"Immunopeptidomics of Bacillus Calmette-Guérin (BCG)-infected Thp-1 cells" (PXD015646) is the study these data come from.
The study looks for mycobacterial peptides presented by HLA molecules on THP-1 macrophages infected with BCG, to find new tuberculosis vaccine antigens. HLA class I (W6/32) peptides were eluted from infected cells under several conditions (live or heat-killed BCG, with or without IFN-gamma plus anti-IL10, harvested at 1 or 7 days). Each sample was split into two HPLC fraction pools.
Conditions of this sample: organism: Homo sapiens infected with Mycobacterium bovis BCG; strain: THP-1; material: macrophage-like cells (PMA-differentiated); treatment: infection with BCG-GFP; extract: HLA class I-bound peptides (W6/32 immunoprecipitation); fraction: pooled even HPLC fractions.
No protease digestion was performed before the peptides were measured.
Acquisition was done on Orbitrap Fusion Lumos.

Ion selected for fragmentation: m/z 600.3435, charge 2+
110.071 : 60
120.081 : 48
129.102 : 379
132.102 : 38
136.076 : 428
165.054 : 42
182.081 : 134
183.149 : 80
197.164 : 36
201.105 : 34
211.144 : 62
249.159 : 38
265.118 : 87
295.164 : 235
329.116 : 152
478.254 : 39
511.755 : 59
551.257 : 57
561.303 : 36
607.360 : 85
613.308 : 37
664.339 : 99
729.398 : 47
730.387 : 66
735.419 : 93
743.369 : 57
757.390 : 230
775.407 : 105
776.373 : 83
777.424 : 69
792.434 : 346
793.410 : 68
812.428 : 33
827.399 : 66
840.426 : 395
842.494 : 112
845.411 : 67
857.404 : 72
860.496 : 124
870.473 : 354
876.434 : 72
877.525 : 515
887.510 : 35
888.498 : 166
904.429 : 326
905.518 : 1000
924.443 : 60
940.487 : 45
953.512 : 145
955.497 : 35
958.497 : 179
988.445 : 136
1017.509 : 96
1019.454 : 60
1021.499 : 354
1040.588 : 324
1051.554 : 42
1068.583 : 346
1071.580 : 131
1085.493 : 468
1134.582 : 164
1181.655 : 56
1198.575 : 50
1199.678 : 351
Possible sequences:
#1 KLIDHQGLYL	firm, 99%
Molecular formula: C56H90N14O15
Calculated monoisotopic mass: 1198.6710 Da
Backbone bonds with an ion: 9 of 9
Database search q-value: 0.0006
Precursor neutral mass: 1198.672 Da
Order taken from the database: none
Fragment matches: 110.071 imm H; 132.102 y1; 136.076 imm Y; 295.164 y2; 607.360 b5; 730.387 y6; 735.419 b6; 775.407 b7-NH3; 792.434 b7; 827.399 y7-H2O; 845.411 y7; 877.525 a8; 887.510 b8-H2O; 888.498 b8-NH3; 905.518 b8; 940.487 y8-H2O; 958.497 y8; 1040.588 a9; 1051.554 b9-NH3; 1068.583 b9; 1071.580 y9; 1199.678 precursor